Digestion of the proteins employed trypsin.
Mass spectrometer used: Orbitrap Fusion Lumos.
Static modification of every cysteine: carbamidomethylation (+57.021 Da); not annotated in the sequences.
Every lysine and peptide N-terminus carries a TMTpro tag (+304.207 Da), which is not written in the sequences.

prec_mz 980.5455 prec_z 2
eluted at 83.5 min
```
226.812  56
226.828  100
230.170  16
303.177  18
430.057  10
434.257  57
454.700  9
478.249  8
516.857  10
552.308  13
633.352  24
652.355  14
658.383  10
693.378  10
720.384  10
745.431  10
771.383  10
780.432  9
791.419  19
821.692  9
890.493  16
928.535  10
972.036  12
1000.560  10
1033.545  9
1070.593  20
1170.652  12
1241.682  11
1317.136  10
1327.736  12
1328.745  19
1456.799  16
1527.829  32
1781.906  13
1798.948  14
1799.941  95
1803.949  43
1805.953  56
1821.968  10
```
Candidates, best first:
1) EAQSAVAAAQALLEQR [0.99]
PTMs: only the fixed ones; Chemical formula: C77[13C]7H143N23[15N]2O28; Calculated monoisotopic mass: 1959.0710 Da; Precursor error: +2.8 ppm; Matched intensity: 25%; Measured neutral mass: 1959.076 Da
Ions assigned:
```
226.812  56 (none)
226.828  100 (none)
230.170  16 (none)
303.177  18 (y2)
430.057  10 (none)
434.257  57 (b1)
454.700  9 (none)
478.249  8 (none)
516.857  10 (none)
552.308  13 (none)
633.352  24 (b3)
652.355  14 (none)
658.383  10 (y5)
693.378  10 (none)
720.384  10 (b4)
745.431  10 (none)
771.383  10 (none)
780.432  9 (none)
791.419  19 (b5)
821.692  9 (none)
890.493  16 (b6)
928.535  10 (y8)
972.036  12 (precursor-NH3(2+))
1000.560  10 (none)
1033.545  9 (none)
1070.593  20 (y10)
1170.652  12 (none)
1241.682  11 (none)
1317.136  10 (none)
1327.736  12 (y13)
1328.745  19 (none)
1456.799  16 (none)
1527.829  32 (none)
1781.906  13 (none)
1798.948  14 (none)
1799.941  95 (none)
1803.949  43 (none)
1805.953  56 (none)
1821.968  10 (none)
```